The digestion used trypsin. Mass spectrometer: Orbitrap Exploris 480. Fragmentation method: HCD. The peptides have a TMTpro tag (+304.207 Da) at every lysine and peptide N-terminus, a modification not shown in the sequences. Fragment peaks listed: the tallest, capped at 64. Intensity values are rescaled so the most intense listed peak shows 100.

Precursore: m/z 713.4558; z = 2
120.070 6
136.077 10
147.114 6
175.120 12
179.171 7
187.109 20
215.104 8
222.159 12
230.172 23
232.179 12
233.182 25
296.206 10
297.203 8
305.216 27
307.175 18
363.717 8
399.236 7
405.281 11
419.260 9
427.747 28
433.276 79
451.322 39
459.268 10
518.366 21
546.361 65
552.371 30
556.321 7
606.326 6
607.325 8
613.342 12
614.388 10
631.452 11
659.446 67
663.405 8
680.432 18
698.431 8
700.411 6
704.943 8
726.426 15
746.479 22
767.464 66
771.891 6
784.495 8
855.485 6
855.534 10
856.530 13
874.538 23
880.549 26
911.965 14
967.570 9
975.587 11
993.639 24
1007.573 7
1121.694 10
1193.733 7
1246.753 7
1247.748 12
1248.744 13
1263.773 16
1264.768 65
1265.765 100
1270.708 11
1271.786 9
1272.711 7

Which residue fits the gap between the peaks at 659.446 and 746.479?
The gap comes to 87.033. The residue that fits is serine (S), residue mass 87.032.

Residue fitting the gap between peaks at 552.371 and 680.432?
The interval measures 128.061 and matches glutamine (Q), residue mass 128.059.

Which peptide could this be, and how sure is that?
QLISQTK
Reliability: secure, 99%

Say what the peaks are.
305.216 whole tag | 405.281 a(1) | 433.276 b(1) | 451.322 y(1) | 518.366 a(2) | 546.361 b(2) | 552.371 y(2) | 631.452 a(3) | 659.446 b(3) | 663.405 y(3)-NH3 | 680.432 y(3) | 704.943 precursor-NH3^2+ | 746.479 b(4) | 767.464 y(4) | 856.530 b(5)-H2O | 874.538 b(5) | 880.549 y(5) | 975.587 b(6) | 993.639 y(6)

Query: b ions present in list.
b1, b2, b3, b4, b5 and b6.

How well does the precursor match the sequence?
Taking 713.4497 as the calculated m/z, the error equals +8.6 ppm.

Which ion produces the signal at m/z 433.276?
The signal at m/z 433.276 corresponds to b(1), namely the first residue (Q), charge 1+.

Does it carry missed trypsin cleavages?
Zero missed sites.